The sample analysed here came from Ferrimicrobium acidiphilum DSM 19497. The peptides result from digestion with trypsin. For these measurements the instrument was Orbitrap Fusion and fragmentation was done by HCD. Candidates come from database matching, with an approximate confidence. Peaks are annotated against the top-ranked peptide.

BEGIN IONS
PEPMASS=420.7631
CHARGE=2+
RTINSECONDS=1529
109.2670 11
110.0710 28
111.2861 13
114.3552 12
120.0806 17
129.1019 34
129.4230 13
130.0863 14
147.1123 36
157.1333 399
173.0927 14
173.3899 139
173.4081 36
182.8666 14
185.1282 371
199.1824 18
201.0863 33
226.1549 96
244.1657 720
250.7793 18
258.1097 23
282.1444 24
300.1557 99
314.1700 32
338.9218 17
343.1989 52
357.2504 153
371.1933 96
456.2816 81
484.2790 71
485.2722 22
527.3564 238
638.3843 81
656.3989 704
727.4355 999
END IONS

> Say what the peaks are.
147.1123 [y1 +K], 244.1657 [y2 +P], 357.2504 [y3 +L], 527.3564 [y5 +GI], 656.3989 [y6 +E], 727.4355 [y7 +A], 185.1282 [b2 +IA], 314.1700 [b3 +E], 371.1933 [b4 +G], 484.2790 [b5 +I], 129.1019 [y1-H2O], 130.0863 [y1-NH3], 226.1549 [y2-H2O], 638.3843 [y6-H2O], 157.1333 [a2], 343.1989 [a4], 456.2816 [a5], 173.0927 [internal AE-CO], 201.0863 [internal AE], 258.1097 [internal AEG], 282.1444 [internal EGI-H2O], 300.1557 [internal EGI]

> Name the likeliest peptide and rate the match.
IAEGILPK, probability 99%

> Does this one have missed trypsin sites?
None were missed.